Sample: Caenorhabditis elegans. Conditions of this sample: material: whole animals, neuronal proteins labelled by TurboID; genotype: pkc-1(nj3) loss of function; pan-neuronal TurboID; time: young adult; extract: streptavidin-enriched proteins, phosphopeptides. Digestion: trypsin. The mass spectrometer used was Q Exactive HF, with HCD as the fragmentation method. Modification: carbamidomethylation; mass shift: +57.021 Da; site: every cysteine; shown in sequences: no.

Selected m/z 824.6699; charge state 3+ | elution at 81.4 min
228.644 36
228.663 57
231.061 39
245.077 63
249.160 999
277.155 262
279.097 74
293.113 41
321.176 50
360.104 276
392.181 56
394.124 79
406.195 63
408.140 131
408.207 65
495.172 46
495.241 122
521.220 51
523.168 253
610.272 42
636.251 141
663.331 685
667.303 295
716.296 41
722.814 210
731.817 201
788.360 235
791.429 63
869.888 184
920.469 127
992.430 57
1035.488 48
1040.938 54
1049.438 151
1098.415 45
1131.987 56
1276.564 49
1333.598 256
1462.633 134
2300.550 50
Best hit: IYDDEYLEGGS[Phospho]DDEKPASSSSK (high, 99%)
Error: -0.9 ppm
Share of listed intensity explained: 90%
Backbone bonds with an ion: 11 of 21
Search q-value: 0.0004
Protein's organism: Caenorhabditis elegans
Measured neutral mass: 2470.988 Da
Annotated peaks: 231.061 [internal DD] | 245.077 [internal DE] | 249.160 [a2] | 277.155 [b2] | 279.097 [internal YD] | 293.113 [internal EY] | 321.176 [y3] | 360.104 [internal DDE] | 392.181 [b3] | 394.124 [internal YDD] | 406.195 [internal EYL] | 408.140 [internal DEY] | 408.207 [y4] | 495.241 [y5] | 521.220 [internal DEYL] | 523.168 [internal YDDE] | 610.272 [y12-H3PO4 2+] | 636.251 [b5] | 663.331 [y7] | 667.303 [y14-H3PO4 2+] | 716.296 [y14 2+] | 731.817 [y15-H3PO4 2+] | 788.360 [y16-H3PO4 2+] | 791.429 [y8] | 869.888 [y17-H3PO4 2+] | 920.469 [y9] | 1035.488 [y10] | 1049.438 [y20-H3PO4 2+] | 1098.415 [y20 2+] | 1276.564 [y13-H3PO4] | 1333.598 [y14-H3PO4] | 1462.633 [y15-H3PO4]